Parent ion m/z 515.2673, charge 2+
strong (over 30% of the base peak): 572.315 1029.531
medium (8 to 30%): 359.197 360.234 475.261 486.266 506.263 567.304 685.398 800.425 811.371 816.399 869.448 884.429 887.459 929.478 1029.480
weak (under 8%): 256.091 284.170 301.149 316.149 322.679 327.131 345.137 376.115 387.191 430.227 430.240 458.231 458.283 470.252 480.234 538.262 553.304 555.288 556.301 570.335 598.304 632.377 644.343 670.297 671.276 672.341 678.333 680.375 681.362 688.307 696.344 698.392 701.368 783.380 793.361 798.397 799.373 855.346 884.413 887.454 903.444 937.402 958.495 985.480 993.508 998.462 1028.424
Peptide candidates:
- AASDLPDGKR (0.99)
Modified residues: none; Elemental formula: C42H72N14O16; Error: -4.9 ppm; Explained intensity: 57%; Source protein: Conserved hypothetical cytosolic protein (CCNA_01109, A0A0H3C8N6); Peptide ends: one end was not made by the enzyme
Fragment matches: p = 1029.53, y5 = 572.32, y6 = 685.40, y3 = 360.23, y8 = 887.46, y7 = 800.43, y4 = 475.26, y8-H2O = 869.45, p-H2O²⁺ = 506.26, y9 = 958.50, b4 = 345.14, b7 = 670.30, b4-H2O = 327.13, int(SDL) = 316.15, int(DGK) = 301.15, b5 = 458.23, a5 = 430.23

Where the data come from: The sample was obtained from Caulobacter vibrioides NA1000. The sample: strain: NA1000; material: whole cells. Proteins were cut into peptides with trypsin. The peptides were measured on timsTOF Pro.